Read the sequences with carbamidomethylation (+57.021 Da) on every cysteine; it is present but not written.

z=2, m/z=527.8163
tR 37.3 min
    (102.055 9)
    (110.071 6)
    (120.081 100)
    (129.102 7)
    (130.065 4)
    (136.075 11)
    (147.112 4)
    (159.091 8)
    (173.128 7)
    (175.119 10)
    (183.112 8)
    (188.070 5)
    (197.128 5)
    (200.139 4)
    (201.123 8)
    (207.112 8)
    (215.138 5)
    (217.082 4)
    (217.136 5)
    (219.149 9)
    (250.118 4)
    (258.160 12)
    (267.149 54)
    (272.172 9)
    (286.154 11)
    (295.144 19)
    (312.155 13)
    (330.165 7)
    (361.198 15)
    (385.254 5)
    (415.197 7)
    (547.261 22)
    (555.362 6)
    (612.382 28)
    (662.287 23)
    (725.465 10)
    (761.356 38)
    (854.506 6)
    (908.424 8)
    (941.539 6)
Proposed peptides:
* LSELGGIIPR	confident
PTMs: none | Calculated monoisotopic mass: 1053.6182 Da | Share of listed intensity explained: 25% | Organism: Arabidopsis thaliana | Termini: one end was not made by the enzyme | Residues whose order the peaks leave open: G6-I7
Fragment matches: 175.119 (y1 +R), 272.172 (y2 +P), 385.254 (y3 +I), 555.362 (y5 +GI), 612.382 (y6 +G), 725.465 (y7 +L), 854.506 (y8 +E), 941.539 (y9 +S), 201.123 (b2 +LS), 330.165 (b3 +E), 183.112 (b2-H2O), 312.155 (b3-H2O), 173.128 (a2), 102.055 (Imm-E)

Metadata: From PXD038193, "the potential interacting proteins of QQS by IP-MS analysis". Taxon: Arabidopsis thaliana. Experimental condition: material: anthers; time: flower stage 12-15; genotype: QQS overexpression (35S:QQS-Flag); extract: anti-FLAG immunoprecipitation. The proteins were cleaved with trypsin. Fragment spectra were generated by HCD and measured on LTQ.